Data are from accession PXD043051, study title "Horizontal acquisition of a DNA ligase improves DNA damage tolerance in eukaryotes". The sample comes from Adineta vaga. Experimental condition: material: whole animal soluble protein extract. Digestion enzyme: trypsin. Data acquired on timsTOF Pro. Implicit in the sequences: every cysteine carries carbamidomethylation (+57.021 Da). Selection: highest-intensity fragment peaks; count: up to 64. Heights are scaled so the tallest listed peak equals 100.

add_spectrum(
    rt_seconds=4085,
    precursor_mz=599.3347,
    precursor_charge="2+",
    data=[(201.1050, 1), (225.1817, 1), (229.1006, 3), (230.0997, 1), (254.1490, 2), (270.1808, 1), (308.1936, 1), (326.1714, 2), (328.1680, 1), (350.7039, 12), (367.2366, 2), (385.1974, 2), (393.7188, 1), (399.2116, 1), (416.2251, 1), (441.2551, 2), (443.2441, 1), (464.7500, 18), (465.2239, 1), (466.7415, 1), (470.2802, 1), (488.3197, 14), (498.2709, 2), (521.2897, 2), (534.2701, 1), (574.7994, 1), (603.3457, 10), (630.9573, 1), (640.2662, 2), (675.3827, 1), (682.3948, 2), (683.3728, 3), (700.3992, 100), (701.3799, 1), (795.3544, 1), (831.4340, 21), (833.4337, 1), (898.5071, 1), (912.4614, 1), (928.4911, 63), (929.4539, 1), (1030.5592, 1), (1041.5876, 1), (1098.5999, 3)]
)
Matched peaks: 488.3197: y4, 603.3457: y5 +D, 700.3992: y6 +P, 350.7039: y6(2+), 831.4340: y7 +M, 416.2251: y7(2+), 928.4911: y8 +P, 464.7500: y8(2+), 1041.5876: y9 +L, 521.2897: y9(2+), 1098.5999: y10 +G, 270.1808: b3 +VGL, 367.2366: b4 +P, 498.2709: b5 +M, 682.3948: y6-H2O, 683.3728: y6-NH3, 470.2802: a5, 201.1050: internal PM-CO, 229.1006: internal PM, 326.1714: internal PDL
Sequence: VGLPMPDLTVR
Chance of being right: 99%
Theoretical neutral mass: 1196.6587 Da
Intensity explained: 90%
Bond coverage: 7 of 10
Residues whose order the peaks leave open: L8-R11